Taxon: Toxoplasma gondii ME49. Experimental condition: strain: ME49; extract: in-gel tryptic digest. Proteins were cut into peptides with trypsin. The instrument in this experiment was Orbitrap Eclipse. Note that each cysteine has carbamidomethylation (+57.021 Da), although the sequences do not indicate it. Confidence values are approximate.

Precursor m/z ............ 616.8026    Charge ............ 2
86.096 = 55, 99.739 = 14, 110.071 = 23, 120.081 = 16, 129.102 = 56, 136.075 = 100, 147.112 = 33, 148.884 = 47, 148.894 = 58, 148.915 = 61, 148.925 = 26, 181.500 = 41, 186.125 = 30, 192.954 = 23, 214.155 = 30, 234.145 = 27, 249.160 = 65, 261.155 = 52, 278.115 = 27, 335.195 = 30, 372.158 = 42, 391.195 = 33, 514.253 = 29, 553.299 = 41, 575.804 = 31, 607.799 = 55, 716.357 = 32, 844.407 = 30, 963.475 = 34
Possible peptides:
* QLM(ox)QYFATSK - 0.99
Formula: C55H85N13O17S; Calculated mass: 1231.5907 Da; Explained intensity: 48%; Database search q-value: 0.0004; Protein's organism: Toxoplasma gondii; Precursor neutral mass: 1231.591 Da; Order not shown by the fragments: Q1-M3, F6-A7
Marked peaks:
immonium L/I 86.096
immonium F 120.081
y1-H2O 129.102
immonium Y 136.075
y1 147.112
a2 214.155
y2 234.145
y3 335.195
b3-NH3 372.158
y5 553.299
prec-H2O²⁺ 607.799
y6 716.357
y7 844.407